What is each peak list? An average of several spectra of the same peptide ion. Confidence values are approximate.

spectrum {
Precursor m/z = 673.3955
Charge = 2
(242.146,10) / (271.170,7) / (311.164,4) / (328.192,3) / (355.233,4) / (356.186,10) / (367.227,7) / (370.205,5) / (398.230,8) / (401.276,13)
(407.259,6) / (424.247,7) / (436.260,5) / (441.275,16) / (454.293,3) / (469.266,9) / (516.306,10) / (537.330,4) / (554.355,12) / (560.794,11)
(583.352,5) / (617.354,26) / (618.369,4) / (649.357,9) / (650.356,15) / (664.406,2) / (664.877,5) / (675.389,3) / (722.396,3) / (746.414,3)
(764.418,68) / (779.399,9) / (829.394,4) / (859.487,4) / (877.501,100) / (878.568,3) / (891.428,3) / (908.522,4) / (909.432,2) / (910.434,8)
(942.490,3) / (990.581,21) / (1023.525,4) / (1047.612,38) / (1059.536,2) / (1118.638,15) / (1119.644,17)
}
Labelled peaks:
mz,ion
401.276,y3 +LLR
516.306,y4 +D
617.354,y5 +T
764.418,y6 +F
877.501,y7 +L
990.581,y8 +I
1047.612,y9 +G
1118.638,y10 +A
356.186,b5
469.266,b6 +I
271.170,y2-NH3
746.414,y6-H2O
859.487,y7-H2O
328.192,a5
441.275,a6
664.877,p-NH3++
242.146,internal-AGI
355.233,internal-AGIL
1119.644,y10 isotope
Candidates, best first:
  AGVAGILFTDLLR | 99%
Mods: none | Calculated monoisotopic mass: 1344.7765 Da | Matched intensity: 71%

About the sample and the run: The sample comes from Zea mays. Frag. method: CID.